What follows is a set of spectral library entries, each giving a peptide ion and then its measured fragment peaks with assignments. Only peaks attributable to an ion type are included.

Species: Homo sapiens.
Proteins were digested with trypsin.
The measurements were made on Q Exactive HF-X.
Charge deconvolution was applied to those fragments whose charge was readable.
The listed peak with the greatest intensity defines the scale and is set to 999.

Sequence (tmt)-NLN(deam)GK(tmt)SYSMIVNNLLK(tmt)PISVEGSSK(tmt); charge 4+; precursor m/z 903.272
102.055	21	E immonium
136.076	50	Y immonium
230.171	517	tag ion
344.214	39	b1
376.277	95	y1
463.309	33	y2
550.341	20	y3
572.326	102	b3
607.363	81	y4
736.406	52	y5
833.968	64	b11^2
922.507	79	y7
1073.635	20	b6
1132.645	264	y9
1208.709	26	a7
1236.702	37	b7
1323.735	64	b8
1426.780	42	a9
1454.776	162	b9
1489.904	90	y10
1539.864	36	a10
1567.862	166	b10
1602.991	39	y11
1780.971	73	b12
1895.017	117	b13
1944.157	37	y14
2008.107	74	b14
2121.188	33	b15
2450.448	30	a16
2461.422	40	b16-17
2478.444	234	b16
3038.760	44	y22
3610.090	999	p
Confidence in the match: 95%